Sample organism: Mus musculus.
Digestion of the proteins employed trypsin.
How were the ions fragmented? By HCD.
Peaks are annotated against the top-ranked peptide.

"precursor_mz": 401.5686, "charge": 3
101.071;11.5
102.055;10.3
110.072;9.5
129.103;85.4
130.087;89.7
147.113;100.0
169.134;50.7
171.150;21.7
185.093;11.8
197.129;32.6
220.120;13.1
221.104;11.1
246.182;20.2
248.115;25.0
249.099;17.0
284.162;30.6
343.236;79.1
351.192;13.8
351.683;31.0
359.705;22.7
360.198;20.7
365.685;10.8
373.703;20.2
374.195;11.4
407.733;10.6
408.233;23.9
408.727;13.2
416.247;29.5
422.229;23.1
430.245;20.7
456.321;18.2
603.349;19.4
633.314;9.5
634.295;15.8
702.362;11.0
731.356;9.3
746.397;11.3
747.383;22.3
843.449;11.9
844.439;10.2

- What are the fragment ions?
  147.113 y1; 246.182 y2; 343.236 y3; 456.321 y4; 249.099 b2; 634.295 b5; 747.383 b6; 374.195 b6 2+; 129.103 y1-H2O; 130.087 y1-NH3; 365.685 b6-NH3 2+; 221.104 a2; 169.134 internal PV-CO; 197.129 internal PV; 101.071 Q immonium; 102.055 E immonium; 110.072 H immonium

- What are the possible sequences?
  (-17.03)-QHKEQLLPVK (0.99)

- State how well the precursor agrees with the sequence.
  Theory gives m/z 401.5679; the error is then +1.7 ppm.

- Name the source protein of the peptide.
  Complement factor B (Cfb, P04186), residues 614 to 623; the same sequence is also encoded elsewhere (other genes: 1).

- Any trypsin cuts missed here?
  Uncut after K3; total 1.